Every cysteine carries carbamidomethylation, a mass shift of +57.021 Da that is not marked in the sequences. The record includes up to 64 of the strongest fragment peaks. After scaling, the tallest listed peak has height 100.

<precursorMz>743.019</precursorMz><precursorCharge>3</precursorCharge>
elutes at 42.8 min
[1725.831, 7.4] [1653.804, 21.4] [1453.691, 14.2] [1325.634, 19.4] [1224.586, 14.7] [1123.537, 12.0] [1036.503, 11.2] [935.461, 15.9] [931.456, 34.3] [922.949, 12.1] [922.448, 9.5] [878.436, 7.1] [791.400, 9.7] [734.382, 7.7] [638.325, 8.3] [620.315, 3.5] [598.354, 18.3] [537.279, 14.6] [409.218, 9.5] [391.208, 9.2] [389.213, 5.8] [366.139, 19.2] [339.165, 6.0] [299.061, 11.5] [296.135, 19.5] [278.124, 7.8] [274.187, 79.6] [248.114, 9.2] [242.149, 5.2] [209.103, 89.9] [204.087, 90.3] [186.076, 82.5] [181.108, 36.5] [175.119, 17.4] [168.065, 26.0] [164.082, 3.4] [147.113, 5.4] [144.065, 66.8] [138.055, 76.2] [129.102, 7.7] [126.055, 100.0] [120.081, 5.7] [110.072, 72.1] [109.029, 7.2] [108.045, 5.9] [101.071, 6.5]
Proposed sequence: HASLQTTSTGSGPFTDVR plus O-linked sugar of composition HexNAc1Hex1 (+365.132 Da), site not determined
Est. probability: 90%
Measured neutral mass: 2226.035 Da
Matched peaks:
ion	m/z
y1 +R	175.12
y2 +V	274.19
y3 +D	389.21
y6 +PFT	734.38
y7 +G	791.40
y8 +S	878.44
y9 +G	935.46
y10 +T	1036.50
y11 +S	1123.54
y12 +T	1224.59
y13 +T	1325.63
y14 +Q	1453.69
y16 +SL	1653.80
b2 +HA	209.10
b3 +S	296.14
b4 +L	409.22
b5 +Q	537.28
b6 +T	638.33
b3-H2O	278.12
b4-H2O	391.21
b6-H2O	620.32
a2	181.11
oxonium HexNAc fragment	138.06
oxonium HexNAc fragment	144.07
oxonium HexNAc-2H2O	168.07
oxonium HexNAc-H2O	186.08
oxonium HexNAc	204.09
oxonium HexHexNAc	366.14
Y0^2	931.46
LQ internal	242.15
imm Q	101.07
imm H	110.07
imm F	120.08

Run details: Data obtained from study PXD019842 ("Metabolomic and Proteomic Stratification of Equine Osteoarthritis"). The sample is from Equus caballus. Sample details: material: synovial fluid; extract: ProteoMiner depleted. The digest was prepared with trypsin. The data come from Q Exactive.